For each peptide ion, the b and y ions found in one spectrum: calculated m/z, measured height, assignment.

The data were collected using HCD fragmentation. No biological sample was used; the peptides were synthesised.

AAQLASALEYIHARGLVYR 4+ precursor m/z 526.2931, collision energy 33
136.074 10 imm Y
143.081 25 b2
175.119 7 y1
271.140 27 b3
324.523 3 y8+++
338.182 1 y2
362.217 2 y9+++
382.232 1 y6++
384.224 5 b4
416.572 4 y10+++
417.751 9 y7++
437.251 1 y3
455.261 3 b5
459.586 3 y11+++
486.280 37 y8++
497.281 11 y12+++
518.279 1 b15+++
520.960 8 y13+++
542.293 1 b6
542.822 26 y9++
549.970 12 y14+++
573.649 6 y15+++
607.356 3 y5
611.344 2 y16+++
624.354 74 y10++
688.875 100 y11++
745.417 60 y12++
780.936 32 y13++
824.452 47 y14++
859.970 34 y15++
916.513 4 y16++

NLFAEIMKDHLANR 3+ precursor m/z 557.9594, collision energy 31
175.119 34 y1
228.134 35 b2
289.162 7 y2
305.675 7 y5++
360.199 22 y3
363.188 3 y6++
375.203 26 b3
427.236 13 y7++
473.283 16 y4
492.756 23 y8++
549.298 39 y9++
600.298 2 b10++
610.342 36 y5
613.819 33 y10++
649.338 97 y11++
722.872 100 y12++
725.369 38 y6
853.464 28 y7
984.504 26 y8
1097.588 5 y9

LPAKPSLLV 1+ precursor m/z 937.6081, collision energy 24
211.144 5 b2
282.181 11 b3
410.276 83 b4
507.329 4 b5
528.339 57 y5
594.361 7 b6
656.434 22 y6
707.445 64 b7
727.471 14 y7
820.529 100 b8
824.524 9 y8

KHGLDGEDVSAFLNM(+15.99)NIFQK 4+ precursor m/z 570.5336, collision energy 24
147.113 41 y1
275.171 16 y2
369.182 8 b7++
398.705 7 y6++
422.240 61 y3
426.696 38 b8++
455.726 19 y7++
476.230 36 b9++
512.268 12 y8++
519.746 42 b10++
535.324 17 y4
551.294 11 b5
555.265 97 b11++
585.802 8 y9++
628.799 100 b12++
649.367 37 y5
685.341 29 b13++
742.362 22 b14++
796.402 22 y6
815.880 15 b15++
852.385 20 b8
872.902 10 b16++
910.445 48 y7
951.453 13 b9
1023.529 11 y8
1109.522 25 b11

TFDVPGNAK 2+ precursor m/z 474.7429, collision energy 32
147.113 12 y1
195.111 1 y4++
218.150 2 y2
249.123 18 b2
332.193 2 y3
364.150 35 b3
389.214 6 y4
424.219 1 y8++
463.219 1 b4
486.267 100 y5
585.336 17 y6
700.362 45 y7
847.431 3 y8

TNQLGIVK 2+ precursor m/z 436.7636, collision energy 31
147.113 80 y1
216.098 53 b2
246.181 61 y2
344.156 16 b3
359.265 9 y3
386.240 6 y7++
416.287 100 y4
514.262 5 b5
529.371 61 y5
627.346 3 b6
657.429 67 y6
771.472 29 y7

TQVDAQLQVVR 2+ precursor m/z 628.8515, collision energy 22
175.119 11 y1
230.114 100 b2
274.187 9 y2
329.182 27 b3
373.256 11 y3
407.251 1 y7++
444.209 8 b4
501.314 15 y4
514.298 5 y9++
515.246 7 b5
578.328 4 y10++
614.398 17 y5
643.305 6 b6
742.457 15 y6
756.389 5 b7
813.494 15 y7
884.447 3 b8
928.521 49 y8
983.516 4 b9
1027.589 73 y9
1082.584 4 b10

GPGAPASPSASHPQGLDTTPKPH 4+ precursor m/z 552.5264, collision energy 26
155.081 4 b2
156.077 1 y1
212.103 10 b3
239.642 2 y4++
253.130 7 y2
283.140 34 b4
290.166 1 y5++
340.690 3 y6++
380.193 1 b5
381.224 1 y3
397.544 1 y11+++
398.203 1 y7++
451.230 1 b6
478.277 9 y4
509.241 1 b12++
538.262 4 b7
557.281 7 y16+++
579.325 1 y5
586.292 5 y17+++
595.812 8 y11++
609.971 1 y18+++
642.322 100 y19+++
650.307 1 b15++
664.341 1 y12++
666.001 1 y20+++
680.373 2 y6
685.008 1 y21+++
706.849 1 b16++
707.857 1 y13++
743.376 1 y14++
764.363 3 b17++
786.892 2 y15++
793.384 1 b10
795.400 1 y7
814.887 1 b18++
835.418 15 y16++
865.411 1 b19++
878.934 14 y17++
914.453 4 y18++
962.979 1 y19++
965.505 1 y9
1017.475 1 b12
1190.616 1 y11